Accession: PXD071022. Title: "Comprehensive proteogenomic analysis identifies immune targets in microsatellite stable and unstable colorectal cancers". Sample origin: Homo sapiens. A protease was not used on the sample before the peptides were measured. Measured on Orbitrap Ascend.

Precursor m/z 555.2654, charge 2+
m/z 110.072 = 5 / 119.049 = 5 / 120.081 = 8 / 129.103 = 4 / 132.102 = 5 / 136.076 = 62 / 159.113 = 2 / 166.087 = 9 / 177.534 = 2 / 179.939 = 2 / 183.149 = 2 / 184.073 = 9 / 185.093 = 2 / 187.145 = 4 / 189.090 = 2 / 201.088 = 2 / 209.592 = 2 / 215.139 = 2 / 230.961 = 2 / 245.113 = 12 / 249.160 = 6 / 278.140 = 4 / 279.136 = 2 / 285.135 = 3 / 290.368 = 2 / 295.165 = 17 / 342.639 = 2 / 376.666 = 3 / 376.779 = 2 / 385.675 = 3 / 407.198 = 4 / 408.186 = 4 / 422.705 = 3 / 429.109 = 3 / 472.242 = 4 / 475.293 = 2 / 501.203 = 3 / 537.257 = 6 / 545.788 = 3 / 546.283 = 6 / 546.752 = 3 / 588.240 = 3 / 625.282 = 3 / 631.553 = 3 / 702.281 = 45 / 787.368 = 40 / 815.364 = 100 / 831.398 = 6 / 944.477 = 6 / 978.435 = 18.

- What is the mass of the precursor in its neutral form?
  Mass (neutral) 1108.516 Da, computed as (m/z − 1.00728) × 2.

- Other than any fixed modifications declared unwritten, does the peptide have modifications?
  No reportable modification.

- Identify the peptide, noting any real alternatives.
  NRDDSNLYI [0.99]

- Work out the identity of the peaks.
  y1 = 132.102; y2 = 295.165; b4 = 501.203; b5 = 588.240; b6 = 702.281; b7 = 815.364; b7^2 = 408.186; b8 = 978.435; b6-18^2 = 342.639; a7 = 787.368; prec-17^2 = 546.752; Imm-Y = 136.076

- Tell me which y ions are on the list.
  y1 and y2.